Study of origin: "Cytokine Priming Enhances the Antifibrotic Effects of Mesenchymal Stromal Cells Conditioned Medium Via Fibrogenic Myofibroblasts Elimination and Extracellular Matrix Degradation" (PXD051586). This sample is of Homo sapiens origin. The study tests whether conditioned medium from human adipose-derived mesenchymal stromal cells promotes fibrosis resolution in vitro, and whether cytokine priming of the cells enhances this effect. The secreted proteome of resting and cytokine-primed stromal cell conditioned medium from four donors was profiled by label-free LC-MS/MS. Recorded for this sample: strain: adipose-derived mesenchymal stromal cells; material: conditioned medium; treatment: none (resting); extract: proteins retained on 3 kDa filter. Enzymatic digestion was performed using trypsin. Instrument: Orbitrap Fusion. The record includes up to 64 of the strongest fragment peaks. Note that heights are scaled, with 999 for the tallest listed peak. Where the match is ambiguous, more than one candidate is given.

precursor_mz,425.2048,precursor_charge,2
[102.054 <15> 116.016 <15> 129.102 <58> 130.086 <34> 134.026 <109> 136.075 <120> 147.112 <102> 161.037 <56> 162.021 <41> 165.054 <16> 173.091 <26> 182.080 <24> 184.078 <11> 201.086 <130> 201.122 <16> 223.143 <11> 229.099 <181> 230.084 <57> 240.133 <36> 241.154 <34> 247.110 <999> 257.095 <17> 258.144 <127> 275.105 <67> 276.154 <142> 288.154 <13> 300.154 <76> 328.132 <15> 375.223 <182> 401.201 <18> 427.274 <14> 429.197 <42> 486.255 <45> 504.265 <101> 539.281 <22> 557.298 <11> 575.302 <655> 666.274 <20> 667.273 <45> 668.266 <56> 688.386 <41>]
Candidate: C[Carboxymethyl]IAEVEK
Confidence: confident
Alternatives: none in contention
Mods: carboxymethylation on C1
Calculated monoisotopic mass: 848.3950 Da
Error: +0.1 ppm
Explained intensity: 79%
Backbone bonds with an ion: 6 of 6
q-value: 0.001
Measured neutral mass: 848.395 Da
Termini: one end was not made by the enzyme
Residues the ladder does not order: none
Fragment annotation: 102.054 is immonium E | 129.102 is y1-H2O | 130.086 is y1-NH3 | 134.026 is a1 | 147.112 is y1 | 173.091 is internal AE-CO | 201.086 is internal AE | 247.110 is a2 | 257.095 is b2-H2O | 258.144 is y2-H2O | 275.105 is b2 | 276.154 is y2 | 288.154 is y5^2+ | 300.154 is internal AEV | 328.132 is b3-H2O | 375.223 is y3 | 429.197 is internal AEVE | 486.255 is y4-H2O | 504.265 is y4 | 575.302 is y5 | 688.386 is y6